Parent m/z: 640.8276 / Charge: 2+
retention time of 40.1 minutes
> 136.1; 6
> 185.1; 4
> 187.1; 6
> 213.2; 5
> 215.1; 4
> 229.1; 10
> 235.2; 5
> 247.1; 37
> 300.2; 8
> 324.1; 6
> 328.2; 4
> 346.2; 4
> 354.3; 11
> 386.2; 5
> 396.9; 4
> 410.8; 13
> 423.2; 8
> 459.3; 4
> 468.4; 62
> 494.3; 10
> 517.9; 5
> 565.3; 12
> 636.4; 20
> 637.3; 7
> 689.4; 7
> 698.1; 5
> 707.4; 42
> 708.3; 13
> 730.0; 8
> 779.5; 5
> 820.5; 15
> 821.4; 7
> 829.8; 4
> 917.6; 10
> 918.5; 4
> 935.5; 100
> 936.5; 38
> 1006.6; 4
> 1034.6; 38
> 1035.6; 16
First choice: EGHVAAAALDVLD
Est. probability: 0.98
Modified residues: none
Monoisotopic mass: 1279.6408 Da
Cleavages seen: 10 of 12
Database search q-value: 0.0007
Neutral mass: 1279.641 Da
Specificity: one end was not made by the enzyme
Fragment matches:
247.1	y(2)
346.2	y(3)
187.1	b(2)
324.1	b(3)
423.2	b(4)
494.3	b(5)
565.3	b(6)
636.4	b(7)
707.4	b(8)
354.3	b(8)²⁺
820.5	b(9)
410.8	b(9)²⁺
935.5	b(10)
468.4	b(10)²⁺
1034.6	b(11)
517.9	b(11)²⁺
229.1	y(2)-H2O
328.2	y(3)-H2O
689.4	b(8)-H2O
917.6	b(10)-H2O
1006.6	a(11)
637.3	b(7) M+1
708.3	b(8) M+1
821.4	b(9) M+1
936.5	b(10) M+1
1035.6	b(11) M+1

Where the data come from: Cleaved with trypsin. For these measurements the instrument was LTQ Orbitrap Elite and fragmentation was done by HCD. Fragment m/z values are accurate only to about 0.5.